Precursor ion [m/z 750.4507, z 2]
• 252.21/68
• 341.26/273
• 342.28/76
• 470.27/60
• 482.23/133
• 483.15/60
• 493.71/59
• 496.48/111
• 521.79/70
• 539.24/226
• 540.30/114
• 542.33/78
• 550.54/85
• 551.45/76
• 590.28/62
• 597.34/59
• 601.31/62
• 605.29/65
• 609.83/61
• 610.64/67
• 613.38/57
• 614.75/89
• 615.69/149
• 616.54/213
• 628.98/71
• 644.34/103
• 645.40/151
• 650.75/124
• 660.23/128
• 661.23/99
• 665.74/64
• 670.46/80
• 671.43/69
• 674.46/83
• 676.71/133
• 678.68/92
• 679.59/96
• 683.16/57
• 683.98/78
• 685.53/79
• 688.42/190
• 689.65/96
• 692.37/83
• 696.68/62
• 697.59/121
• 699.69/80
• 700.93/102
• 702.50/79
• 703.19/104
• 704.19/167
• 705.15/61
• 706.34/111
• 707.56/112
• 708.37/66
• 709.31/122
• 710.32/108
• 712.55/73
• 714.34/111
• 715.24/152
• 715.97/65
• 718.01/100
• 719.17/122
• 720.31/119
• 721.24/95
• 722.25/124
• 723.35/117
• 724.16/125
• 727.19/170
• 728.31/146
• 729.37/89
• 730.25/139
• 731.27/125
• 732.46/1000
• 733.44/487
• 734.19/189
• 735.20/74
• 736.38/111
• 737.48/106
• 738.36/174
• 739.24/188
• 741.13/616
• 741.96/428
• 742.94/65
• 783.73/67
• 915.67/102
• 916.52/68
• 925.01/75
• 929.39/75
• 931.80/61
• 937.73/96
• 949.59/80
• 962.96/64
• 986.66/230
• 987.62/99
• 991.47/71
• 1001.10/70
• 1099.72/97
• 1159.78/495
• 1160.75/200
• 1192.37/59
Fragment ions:
341.26  y3+
688.42  y6+
915.67  y8+
986.66  y9+
1099.72  y10+
550.54  y10++
949.59  b9+
1159.78  b11+
670.46  y6-H2O+
496.48  b5-H2O+
685.53  a7+
741.13  parent-H2O++
916.52  y8+ 13C
987.62  y9+ 13C
1160.75  b11+ 13C
Plausible peptides:
1. TVTVLAQVHPIPPK (high)
Mods: none
Formula: C70H118N18O18
Bond coverage: 6 of 13
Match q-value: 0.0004
Organism: Homo sapiens
Order taken from the database: T1-V4, Q7-V8, P10-I11, P12-K14

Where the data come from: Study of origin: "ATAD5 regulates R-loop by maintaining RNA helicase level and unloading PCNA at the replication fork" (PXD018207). Sample source (organism): Homo sapiens. Sample details: strain: HEK293T; material: nuclear extract; treatment: bait Strep-tagII-ATAD5; extract: Strep-Tactin pull-down. Proteins were cut into peptides with trypsin. Mass spectrometer: Orbitrap Fusion Lumos. Fragmentation method: CID. Fragment m/z values are accurate only to about 0.5.